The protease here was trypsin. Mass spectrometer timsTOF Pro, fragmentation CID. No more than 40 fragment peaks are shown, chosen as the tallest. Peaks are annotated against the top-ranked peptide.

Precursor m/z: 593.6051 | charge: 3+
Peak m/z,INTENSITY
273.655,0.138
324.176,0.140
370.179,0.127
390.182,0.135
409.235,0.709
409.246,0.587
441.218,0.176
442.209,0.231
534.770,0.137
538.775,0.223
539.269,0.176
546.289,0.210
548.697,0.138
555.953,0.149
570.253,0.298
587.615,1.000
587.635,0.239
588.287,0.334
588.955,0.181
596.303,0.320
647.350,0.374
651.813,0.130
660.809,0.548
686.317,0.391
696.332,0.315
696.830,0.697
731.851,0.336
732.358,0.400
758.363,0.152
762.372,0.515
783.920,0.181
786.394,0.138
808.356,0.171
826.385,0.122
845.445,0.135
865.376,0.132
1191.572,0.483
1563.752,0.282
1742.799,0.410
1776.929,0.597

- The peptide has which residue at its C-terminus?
  Arginine, written R.

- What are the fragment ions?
  409.24	y3
546.29	y4
273.66	y4++
647.35	y5
324.18	y5++
762.37	y6
538.78	y9++
1191.57	y10
660.81	y11++
696.33	y12++
731.85	y13++
1563.75	y14
651.81	y11-H2O++
370.18	b4-H2O
441.22	b5-H2O
442.21	b5-NH3
570.25	b6-H2O
587.62	precursor-H2O+++
732.36	y13++ isotope

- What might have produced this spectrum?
  QSTAAEDNSIDTHPHR (0.99)

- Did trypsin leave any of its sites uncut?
  Missed cleavages: none.